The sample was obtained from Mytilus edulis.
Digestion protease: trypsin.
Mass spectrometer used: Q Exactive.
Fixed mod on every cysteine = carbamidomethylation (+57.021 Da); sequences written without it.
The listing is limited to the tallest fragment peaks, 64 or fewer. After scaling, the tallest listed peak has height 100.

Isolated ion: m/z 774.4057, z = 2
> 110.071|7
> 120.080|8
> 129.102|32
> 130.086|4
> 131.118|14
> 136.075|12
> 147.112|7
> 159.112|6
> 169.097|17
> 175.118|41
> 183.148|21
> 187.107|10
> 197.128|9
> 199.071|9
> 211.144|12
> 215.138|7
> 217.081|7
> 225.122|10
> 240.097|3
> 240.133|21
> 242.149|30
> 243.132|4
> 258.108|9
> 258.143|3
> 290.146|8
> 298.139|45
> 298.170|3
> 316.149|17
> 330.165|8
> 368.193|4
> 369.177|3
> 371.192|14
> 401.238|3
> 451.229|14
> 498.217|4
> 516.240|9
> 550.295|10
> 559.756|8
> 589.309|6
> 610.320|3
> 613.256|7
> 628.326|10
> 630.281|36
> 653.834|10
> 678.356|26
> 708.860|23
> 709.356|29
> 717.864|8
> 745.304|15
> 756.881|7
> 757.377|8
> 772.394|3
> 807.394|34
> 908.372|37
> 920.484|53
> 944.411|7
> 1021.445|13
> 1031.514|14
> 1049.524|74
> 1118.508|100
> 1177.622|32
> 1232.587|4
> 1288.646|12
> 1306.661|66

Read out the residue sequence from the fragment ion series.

Charge 2+ and m/z 774.4057 put the neutral mass of the precursor at 1546.797 Da.

Here is the y series, read from the C-terminus and starting from water plus a proton (19.018):
y1 175.118: +156.100 = R
y3 451.229: +276.111 = maybe E + F; order not shown
y4 550.295: +99.066 = V
y5 678.356: +128.061 = Q
y6 807.394: +129.038 = E
y7 920.484: +113.090 = L/I
y8 1049.524: +129.040 = E
y9 1177.622: +128.098 = K
y10 1306.661: +129.039 = E
The whole peptide (MH+) lies 241.14 above the last y ion, matching maybe L/I + Q; order not shown

b ions, from the N-terminus, starting at a proton (1.007):
b2 242.149: +241.142 = maybe L/I + Q; order not shown
b3 371.192: +129.043 = E
b5 628.326: +257.134 = maybe A + W, or E + K, or R + T; order not shown

Together the steps give [241.142 Da]EKELEQV[276.111 Da]R, with each open stretch written as its mass. L = Leu or Ile.

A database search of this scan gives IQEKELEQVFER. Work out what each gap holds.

241.142: IQ, 241.143 by calculation
276.111: FE, 276.111 by calculation
Its calculated mass is 1546.799 Da, and the precursor gives 1546.797.

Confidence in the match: 99%
What each peak is:
y8: 1049.524
y10: 1306.661
y7: 920.484
y1: 175.118
y6: 807.394
y9: 1177.622
b2: 242.149
y11-NH3 2+: 709.356
y5: 678.356
y11-H2O 2+: 708.860
int. EK-H2O: 240.133
y3: 451.229
b3: 371.192
y8-H2O: 1031.514
y10-H2O: 1288.646
b2-NH3: 225.122
b5: 628.326
y4: 550.295
y10 2+: 653.834
int. QE: 258.108
F immonium: 120.080
y11 2+: 717.864
int. EL-CO: 215.138
y9 2+: 589.309
int. EL: 243.132
int. EK: 258.143
b5-H2O: 610.320
int. QE-H2O: 240.097